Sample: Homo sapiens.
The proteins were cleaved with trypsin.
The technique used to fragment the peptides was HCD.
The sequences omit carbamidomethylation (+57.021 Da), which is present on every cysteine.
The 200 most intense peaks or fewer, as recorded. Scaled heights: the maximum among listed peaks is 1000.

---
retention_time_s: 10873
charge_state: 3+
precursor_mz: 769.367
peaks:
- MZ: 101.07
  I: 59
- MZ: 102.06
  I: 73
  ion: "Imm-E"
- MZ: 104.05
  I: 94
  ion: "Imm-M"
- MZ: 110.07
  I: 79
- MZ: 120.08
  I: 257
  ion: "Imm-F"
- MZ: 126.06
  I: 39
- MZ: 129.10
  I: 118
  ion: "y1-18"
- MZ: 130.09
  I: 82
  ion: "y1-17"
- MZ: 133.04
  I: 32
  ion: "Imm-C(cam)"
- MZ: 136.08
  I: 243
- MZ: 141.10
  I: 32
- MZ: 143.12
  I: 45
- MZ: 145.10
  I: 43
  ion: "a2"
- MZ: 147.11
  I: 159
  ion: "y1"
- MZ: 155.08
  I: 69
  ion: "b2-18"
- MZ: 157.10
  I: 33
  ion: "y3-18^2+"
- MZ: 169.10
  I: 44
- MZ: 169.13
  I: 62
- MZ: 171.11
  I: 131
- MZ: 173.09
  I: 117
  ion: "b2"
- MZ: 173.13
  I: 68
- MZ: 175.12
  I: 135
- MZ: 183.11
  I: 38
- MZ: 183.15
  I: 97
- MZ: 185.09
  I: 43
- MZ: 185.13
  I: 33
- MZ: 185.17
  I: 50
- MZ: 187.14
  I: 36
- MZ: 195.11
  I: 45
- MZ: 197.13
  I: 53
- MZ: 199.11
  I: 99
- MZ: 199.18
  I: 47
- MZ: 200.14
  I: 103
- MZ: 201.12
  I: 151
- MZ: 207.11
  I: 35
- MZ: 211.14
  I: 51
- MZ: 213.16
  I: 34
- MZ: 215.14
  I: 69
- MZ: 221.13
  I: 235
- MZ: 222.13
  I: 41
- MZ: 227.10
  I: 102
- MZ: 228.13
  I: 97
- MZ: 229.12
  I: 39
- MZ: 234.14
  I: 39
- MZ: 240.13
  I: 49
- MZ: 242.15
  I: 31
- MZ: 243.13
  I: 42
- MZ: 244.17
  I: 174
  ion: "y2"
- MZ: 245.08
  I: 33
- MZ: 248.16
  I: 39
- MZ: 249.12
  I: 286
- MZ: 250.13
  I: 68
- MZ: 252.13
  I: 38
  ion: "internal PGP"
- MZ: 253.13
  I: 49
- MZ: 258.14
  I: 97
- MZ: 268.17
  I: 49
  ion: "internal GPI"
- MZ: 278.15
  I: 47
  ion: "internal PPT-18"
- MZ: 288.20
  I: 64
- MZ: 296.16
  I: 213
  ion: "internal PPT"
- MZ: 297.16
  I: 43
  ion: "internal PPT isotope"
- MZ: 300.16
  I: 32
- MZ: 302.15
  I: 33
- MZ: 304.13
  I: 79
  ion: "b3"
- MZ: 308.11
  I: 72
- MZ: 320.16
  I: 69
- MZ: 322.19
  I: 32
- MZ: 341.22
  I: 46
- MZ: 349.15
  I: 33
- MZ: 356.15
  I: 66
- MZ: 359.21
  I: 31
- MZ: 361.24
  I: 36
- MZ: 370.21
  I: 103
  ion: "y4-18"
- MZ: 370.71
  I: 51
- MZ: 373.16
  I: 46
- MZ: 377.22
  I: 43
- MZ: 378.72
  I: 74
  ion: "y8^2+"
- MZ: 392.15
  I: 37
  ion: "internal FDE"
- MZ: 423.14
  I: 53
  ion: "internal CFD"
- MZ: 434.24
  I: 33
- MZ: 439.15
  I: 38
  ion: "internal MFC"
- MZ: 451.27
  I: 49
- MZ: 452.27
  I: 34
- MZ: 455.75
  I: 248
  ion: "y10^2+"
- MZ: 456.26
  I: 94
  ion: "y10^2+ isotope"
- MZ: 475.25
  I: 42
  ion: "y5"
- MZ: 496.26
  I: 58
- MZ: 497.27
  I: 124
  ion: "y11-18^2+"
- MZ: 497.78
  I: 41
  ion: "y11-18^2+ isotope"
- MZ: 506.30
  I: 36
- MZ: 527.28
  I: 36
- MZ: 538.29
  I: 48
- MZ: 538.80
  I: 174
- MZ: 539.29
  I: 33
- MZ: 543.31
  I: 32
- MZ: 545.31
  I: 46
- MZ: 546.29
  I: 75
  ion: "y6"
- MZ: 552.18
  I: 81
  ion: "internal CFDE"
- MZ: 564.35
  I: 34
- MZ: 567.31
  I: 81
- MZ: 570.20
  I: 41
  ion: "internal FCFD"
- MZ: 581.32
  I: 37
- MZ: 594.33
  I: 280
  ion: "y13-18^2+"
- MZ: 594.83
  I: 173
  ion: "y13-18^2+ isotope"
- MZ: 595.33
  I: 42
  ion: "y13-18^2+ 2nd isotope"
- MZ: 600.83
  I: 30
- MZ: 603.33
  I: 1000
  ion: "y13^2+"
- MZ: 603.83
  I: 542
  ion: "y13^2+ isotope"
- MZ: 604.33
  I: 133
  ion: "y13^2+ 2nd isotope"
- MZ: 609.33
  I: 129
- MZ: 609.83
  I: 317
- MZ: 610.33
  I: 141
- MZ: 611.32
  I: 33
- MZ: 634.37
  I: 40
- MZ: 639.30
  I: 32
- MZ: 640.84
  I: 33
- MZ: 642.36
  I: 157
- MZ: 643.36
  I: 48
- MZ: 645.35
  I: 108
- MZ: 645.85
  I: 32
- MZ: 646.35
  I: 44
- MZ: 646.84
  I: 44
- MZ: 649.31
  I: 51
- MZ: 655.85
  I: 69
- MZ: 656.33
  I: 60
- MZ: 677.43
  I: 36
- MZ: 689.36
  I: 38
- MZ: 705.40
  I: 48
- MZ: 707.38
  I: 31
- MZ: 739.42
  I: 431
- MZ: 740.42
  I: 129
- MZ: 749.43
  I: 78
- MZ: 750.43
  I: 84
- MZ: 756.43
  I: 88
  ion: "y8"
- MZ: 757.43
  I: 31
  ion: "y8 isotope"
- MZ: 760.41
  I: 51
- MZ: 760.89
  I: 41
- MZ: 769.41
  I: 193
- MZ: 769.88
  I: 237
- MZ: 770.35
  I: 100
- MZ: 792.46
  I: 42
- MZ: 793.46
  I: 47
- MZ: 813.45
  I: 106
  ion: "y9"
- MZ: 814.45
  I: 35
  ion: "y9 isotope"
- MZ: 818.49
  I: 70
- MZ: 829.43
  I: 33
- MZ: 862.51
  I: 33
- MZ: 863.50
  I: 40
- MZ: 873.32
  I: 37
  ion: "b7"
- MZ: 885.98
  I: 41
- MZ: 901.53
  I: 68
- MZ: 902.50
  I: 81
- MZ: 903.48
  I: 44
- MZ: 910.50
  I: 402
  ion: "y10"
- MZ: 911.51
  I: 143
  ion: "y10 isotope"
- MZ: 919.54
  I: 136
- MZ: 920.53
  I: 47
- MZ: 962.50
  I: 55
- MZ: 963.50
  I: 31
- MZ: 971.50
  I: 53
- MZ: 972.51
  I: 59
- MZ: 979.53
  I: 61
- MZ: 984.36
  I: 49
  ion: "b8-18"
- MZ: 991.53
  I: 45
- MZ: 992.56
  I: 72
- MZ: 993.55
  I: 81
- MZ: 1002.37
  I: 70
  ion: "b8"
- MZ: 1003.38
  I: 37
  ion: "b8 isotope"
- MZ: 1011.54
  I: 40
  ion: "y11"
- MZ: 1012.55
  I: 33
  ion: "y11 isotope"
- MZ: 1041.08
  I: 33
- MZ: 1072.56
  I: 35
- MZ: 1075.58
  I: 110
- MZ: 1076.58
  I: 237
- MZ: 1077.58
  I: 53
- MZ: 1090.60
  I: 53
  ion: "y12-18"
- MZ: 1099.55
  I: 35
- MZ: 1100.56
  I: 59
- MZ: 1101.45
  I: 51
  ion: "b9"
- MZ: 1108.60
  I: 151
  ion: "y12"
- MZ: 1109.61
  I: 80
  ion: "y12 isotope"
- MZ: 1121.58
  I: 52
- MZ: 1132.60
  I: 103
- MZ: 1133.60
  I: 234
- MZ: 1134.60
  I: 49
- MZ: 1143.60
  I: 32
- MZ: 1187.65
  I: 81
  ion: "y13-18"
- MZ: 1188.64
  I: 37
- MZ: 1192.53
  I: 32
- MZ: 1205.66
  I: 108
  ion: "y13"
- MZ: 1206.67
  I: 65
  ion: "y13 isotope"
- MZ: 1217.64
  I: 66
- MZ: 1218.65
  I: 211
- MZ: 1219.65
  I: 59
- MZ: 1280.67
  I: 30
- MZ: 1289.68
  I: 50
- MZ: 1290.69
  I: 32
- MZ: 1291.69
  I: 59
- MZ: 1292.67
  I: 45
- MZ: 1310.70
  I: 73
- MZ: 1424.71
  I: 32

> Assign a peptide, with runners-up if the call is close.
1. TAMFCFDEVPPTPGPIASGSPK: very high, 99%
Looks chimeric with: ALAHLQALTPSMGLYPPPGFPK, charge 3, m/z 769.41; its peaks: b2 = 185.13, y5 = 545.31, b6 = 634.37, y6 = 642.36, b7 = 705.40, y7 = 739.42, b8 = 818.49, b9 = 919.54, b13 = 1291.69